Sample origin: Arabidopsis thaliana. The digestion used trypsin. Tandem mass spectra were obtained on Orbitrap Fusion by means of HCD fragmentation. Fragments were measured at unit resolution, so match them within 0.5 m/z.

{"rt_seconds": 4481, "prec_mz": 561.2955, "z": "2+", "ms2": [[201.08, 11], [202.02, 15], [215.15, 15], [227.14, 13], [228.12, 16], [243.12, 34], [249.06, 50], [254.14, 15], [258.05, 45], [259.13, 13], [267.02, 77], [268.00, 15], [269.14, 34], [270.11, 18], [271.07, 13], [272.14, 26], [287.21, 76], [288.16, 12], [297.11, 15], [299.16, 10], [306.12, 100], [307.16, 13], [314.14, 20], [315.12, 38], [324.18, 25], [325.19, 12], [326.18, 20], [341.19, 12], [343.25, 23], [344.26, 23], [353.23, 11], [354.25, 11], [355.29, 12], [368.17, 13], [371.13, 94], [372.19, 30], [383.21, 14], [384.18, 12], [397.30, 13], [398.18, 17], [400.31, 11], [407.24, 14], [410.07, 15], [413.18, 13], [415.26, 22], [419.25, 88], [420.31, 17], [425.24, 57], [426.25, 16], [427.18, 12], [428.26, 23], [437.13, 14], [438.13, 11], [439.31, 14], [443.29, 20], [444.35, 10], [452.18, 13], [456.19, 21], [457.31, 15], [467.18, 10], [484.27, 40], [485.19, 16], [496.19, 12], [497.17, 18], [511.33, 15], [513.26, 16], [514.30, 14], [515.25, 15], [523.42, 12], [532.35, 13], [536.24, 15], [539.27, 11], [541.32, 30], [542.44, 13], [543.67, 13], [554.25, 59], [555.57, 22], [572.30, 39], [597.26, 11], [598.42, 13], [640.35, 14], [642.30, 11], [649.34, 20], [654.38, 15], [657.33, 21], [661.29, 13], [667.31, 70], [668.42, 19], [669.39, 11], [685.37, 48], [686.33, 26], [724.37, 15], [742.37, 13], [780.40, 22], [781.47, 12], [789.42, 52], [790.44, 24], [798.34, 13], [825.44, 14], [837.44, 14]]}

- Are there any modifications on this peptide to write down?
  No modifications to list.

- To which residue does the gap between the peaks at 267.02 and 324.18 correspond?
  The residue matching the gap of 57.16 is glycine (G), residue mass 57.02.

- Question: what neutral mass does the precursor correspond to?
  1120.576 Da, i.e. (m/z − 1.00728) × 2.

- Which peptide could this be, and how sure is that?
  GSGLGAEIIGTF
Chance of being right: 99%

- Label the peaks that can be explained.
  202.02: b3
267.02: y2
287.21: a4
315.12: b4
324.18: y3
354.25: b5-H2O
425.24: b6-H2O
426.25: b6-H2O iso1
443.29: b6
532.35: y5-H2O
554.25: b7-H2O
572.30: b7
667.31: b8-H2O
668.42: b8-H2O iso1
685.37: b8
686.33: b8 iso1
780.40: b9-H2O
781.47: b9-H2O iso1
837.44: b10-H2O

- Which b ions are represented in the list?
  b3, b4, b6, b7 and b8.

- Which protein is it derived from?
  Aquaporin PIP1-1 (PIP1-1, P61837), residues 175 to 186 (other genes whose proteins hold it: 8).

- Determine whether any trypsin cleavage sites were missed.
  None present.

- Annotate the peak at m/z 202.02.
  m/z 202.02 is b3: the first 3 residues (GSG), charge 1+.